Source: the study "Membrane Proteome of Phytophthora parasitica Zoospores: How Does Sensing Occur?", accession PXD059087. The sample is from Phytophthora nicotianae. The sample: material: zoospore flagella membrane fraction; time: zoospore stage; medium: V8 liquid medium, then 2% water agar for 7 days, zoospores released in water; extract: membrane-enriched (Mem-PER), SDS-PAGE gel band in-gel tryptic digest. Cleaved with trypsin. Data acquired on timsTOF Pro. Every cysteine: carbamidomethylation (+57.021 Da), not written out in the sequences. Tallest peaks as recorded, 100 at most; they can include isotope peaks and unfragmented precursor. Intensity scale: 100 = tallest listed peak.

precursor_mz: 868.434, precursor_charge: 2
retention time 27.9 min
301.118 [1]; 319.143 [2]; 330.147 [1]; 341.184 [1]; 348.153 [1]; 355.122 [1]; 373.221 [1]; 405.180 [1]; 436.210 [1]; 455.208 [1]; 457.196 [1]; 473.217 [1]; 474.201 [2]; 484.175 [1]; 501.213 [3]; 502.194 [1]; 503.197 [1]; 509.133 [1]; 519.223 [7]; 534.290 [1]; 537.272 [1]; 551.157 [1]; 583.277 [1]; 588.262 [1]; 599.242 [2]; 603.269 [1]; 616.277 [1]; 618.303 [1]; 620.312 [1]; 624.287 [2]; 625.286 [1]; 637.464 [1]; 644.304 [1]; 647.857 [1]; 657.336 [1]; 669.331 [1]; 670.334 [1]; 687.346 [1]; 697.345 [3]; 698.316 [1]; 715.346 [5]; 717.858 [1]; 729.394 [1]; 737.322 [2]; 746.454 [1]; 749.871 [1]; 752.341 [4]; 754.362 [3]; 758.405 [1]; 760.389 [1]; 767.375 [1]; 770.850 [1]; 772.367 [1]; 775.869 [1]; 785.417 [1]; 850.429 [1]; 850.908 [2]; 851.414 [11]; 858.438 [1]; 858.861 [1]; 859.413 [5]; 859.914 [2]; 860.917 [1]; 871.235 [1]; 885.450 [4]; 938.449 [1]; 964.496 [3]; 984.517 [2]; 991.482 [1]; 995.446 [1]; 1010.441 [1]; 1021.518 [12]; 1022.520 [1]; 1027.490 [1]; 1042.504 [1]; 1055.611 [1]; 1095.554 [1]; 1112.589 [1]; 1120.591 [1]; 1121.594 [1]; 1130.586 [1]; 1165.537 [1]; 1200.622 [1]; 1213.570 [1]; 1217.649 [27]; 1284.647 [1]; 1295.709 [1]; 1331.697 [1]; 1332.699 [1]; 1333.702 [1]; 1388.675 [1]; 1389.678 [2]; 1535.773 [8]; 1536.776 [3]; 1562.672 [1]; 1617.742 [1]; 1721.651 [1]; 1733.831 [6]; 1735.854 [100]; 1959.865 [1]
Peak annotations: 436.210 y4, 624.287 y6 +ST, 752.341 y7 +Q, 851.414 y8 +V, 964.496 y9 +I, 1021.518 y10 +G, 1120.591 y11 +V, 1217.649 y12 +P, 1331.697 y13 +N, 1535.773 y15 +FG, 348.153 b3 +EAF, 405.180 b4 +G, 519.223 b5 +N, 616.277 b6 +P, 715.346 b7 +V, 772.367 b8 +G, 885.450 b9 +I, 984.517 b10 +V, 1112.589 b11 +Q, 1200.622 y12-NH3, 657.336 y13-H2O++, 330.147 b3-H2O, 501.213 b5-H2O, 502.194 b5-NH3, 599.242 b6-NH3, 698.316 b7-NH3, 754.362 b8-H2O, 1095.554 b11-NH3, 687.346 a7, 859.413 precursor-H2O++, 1735.854 precursor, 319.143 FGN internal, 503.197 b5-NH3 isotope, 625.286 y6 isotope, 859.914 precursor-H2O++ isotope, 1022.520 y10 isotope, 1121.594 y11 isotope, 1332.699 y13 isotope, 1333.702 y13 2nd isotope, 1536.776 y15 isotope
Matches:
* EAFGNPVGIVQSTSSDK | secure, 99%
Modifications: none; Formula: C74H118N20O28; Intensity explained: 83%; Residues the ladder does not order: E1-A2, S12-T13, S14-K17